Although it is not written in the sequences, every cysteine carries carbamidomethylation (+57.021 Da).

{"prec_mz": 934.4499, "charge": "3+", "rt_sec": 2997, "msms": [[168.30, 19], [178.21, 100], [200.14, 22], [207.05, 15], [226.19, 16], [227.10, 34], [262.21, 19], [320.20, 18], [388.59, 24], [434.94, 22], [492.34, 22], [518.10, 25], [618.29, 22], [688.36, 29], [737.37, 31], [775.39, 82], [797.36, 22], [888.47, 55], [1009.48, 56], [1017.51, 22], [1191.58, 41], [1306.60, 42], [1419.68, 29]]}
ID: NIAMHVAASNPEFLDSSEISAEAIER 0.90
PTMs: none | Precursor mass error: -2.1 ppm | Explained intensity: 63% | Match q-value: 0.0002
Fragment assignments:
a(2): 200.14
int PE: 227.10
b(12)++: 618.29
y(6): 688.36
b(7): 737.37
y(7): 775.39
b(15)-NH3++: 797.36
y(8): 888.47
b(10): 1009.48
y(9): 1017.51
y(11): 1191.58
y(12): 1306.60
y(13): 1419.68

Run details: The protease here was trypsin. The mass spectrometer used was Orbitrap Fusion Lumos, with HCD as the fragmentation method.